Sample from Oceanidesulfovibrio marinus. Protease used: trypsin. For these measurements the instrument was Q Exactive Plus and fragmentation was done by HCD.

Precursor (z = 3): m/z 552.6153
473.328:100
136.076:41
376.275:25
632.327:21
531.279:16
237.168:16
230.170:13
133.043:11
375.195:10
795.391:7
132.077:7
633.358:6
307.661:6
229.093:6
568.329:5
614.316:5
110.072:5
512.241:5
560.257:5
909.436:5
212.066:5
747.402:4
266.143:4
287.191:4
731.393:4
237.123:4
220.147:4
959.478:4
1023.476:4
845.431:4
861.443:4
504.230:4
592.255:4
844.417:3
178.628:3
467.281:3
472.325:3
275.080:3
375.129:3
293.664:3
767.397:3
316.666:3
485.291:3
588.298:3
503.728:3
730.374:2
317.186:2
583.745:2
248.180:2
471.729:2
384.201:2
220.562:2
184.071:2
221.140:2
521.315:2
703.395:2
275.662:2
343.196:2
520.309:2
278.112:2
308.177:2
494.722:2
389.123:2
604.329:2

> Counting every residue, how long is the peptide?
Residue count: 10.

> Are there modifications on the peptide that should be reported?
Yes, namely a TMT 6/10/11-plex tag on the N-terminus, oxidation on M3, carbamidomethylation on C8 and a TMT 6/10/11-plex tag on K10.

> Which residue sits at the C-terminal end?
Lysine (K)

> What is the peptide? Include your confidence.
[TMT6plex]-GPM[Oxidation]TYNNC[Carbamidomethyl]PK[TMT6plex]
How sure: high

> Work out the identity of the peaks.
y2: 473.328
imm. Y: 136.076
y1: 376.275
b4: 632.327
b3: 531.279
y2^2: 237.168
cleaved tag: 230.170
imm. C(cam): 133.043
b5: 795.391
y3: 633.358
int NN: 229.093
b4-64: 568.329
b4-18: 614.316
b6: 909.436
y4: 747.402
b1: 287.191
b5-64: 731.393
b7-64: 959.478
b7: 1023.476
b6-64: 845.431
y5: 861.443
y5-17: 844.417
b3-64: 467.281
int NC[Carbamidomethyl]: 275.080
a5: 767.397
y4-17: 730.374
y3^2: 317.186
int YN: 278.112
int NNC[Carbamidomethyl]: 389.123
a4: 604.329

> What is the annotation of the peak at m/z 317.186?
Assignment for m/z 317.186: y3^2, i.e. the last 3 residues (CPK), charge 2+.

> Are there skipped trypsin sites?
Missed cleavages: none.

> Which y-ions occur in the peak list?
y1, y2, y3, y4 and y5.

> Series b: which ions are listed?
b1, b3, b4, b5, b6 and b7.